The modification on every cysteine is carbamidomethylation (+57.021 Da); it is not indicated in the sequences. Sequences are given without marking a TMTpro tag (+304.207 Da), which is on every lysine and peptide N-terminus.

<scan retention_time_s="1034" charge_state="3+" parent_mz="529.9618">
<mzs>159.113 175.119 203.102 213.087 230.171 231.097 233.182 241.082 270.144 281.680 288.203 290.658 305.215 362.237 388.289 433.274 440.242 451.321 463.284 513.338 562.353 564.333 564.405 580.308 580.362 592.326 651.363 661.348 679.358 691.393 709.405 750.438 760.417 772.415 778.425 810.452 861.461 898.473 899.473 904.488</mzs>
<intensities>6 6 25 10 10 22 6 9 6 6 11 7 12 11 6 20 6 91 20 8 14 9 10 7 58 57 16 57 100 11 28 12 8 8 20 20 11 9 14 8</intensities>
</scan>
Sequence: GTESVTEEK [0.99]
Monoisotopic mass: 1586.8649 Da
Matched intensity: 78%
Organism: Homo sapiens
Measured neutral mass: 1586.864 Da
Identified fragments: internal TE-CO 203.102, internal TE-H2O 213.087, internal TE 231.097, y2-H2O^2+ 281.680, tag ion 305.215, b1 362.237, y1 451.321, b2 463.284, y2-H2O 562.353, a3 564.333, y2 580.362, b3 592.326, a4 651.363, b4-H2O 661.348, b4 679.358, y3-H2O 691.393, y3 709.405, b5-H2O 760.417, b5 778.425, y4 810.452, b6-H2O 861.461

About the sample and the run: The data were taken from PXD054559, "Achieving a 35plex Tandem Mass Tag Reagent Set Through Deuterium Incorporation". Sample species: Homo sapiens. Sample details: material: cells. Digestion of the proteins employed trypsin. Fragmented using HCD.